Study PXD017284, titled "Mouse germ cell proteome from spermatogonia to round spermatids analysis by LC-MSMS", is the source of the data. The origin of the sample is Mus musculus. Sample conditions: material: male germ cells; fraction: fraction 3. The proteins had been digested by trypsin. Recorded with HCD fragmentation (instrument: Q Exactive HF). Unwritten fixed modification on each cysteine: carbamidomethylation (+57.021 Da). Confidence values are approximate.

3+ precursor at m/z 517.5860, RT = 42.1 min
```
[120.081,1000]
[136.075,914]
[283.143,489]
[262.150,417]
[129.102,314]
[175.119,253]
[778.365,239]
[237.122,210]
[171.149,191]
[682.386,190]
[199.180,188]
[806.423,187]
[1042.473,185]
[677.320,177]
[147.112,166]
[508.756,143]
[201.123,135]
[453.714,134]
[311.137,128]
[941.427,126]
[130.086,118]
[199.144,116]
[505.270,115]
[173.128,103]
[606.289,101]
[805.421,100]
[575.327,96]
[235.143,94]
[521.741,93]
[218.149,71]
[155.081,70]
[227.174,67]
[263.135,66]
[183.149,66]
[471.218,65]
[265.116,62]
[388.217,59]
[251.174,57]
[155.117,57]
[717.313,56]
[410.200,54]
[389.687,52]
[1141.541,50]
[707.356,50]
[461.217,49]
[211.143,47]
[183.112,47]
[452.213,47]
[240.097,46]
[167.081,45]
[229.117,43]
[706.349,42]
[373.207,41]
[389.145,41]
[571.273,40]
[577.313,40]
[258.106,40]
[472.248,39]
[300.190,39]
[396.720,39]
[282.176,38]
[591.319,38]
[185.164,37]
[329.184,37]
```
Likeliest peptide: FYVVTYTGDKDSR
Confidence: almost certain, 99%
Other candidates: n/a
Modified residues: none; Elemental formula: C70H103N17O23; Precursor error: -3.3 ppm; Source protein: Chromodomain helicase DNA binding protein 3 (Chd3, B1AR17); Residues: 863-875; Species: Mus musculus; Neutral mass: 1549.736 Da; Residues whose order the peaks leave open: F1-Y2, G8-D9, K10-D11
Fragment ions:
120.081: imm(F)
136.075: imm(Y)
171.149: internal VV-CO
173.128: internal VT-CO
175.119: y1
183.112: internal VT-H2O
199.144: internal VV
201.123: internal VT
237.122: internal TY-CO
262.150: y2
265.116: internal TY
283.143: a2
300.190: internal VVT
311.137: b2
389.687: y7^2+
471.218: y8^2+
505.270: y4
521.741: y9^2+
571.273: y10^2+
677.320: y6
778.365: y7
941.427: y8
1042.473: y9
1141.541: y10